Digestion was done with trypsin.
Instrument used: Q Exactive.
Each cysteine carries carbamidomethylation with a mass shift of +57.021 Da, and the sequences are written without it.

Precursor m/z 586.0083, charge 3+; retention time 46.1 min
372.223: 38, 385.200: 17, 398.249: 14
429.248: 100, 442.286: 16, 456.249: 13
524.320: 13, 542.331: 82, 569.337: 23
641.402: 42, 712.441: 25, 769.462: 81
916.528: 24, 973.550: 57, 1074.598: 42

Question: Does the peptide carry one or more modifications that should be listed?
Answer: No, none to report.

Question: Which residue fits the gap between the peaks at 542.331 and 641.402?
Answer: A gap of 99.071 fits valine (V), residue mass 99.068.

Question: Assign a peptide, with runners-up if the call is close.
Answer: ALGVDILTGFGAVLGPQK
Probability correct: 99%

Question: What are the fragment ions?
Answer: 372.223 y3 | 429.248 y4 | 542.331 y5 | 641.402 y6 | 712.441 y7 | 769.462 y8 | 916.528 y9 | 973.550 y10 | 1074.598 y11 | 456.249 b5 | 569.337 b6

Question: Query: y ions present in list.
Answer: y3, y4, y5, y6, y7, y8, y9, y10 and y11.

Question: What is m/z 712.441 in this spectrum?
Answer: It is y7 at m/z 712.441: the last 7 residues (AVLGPQK), charge 1+.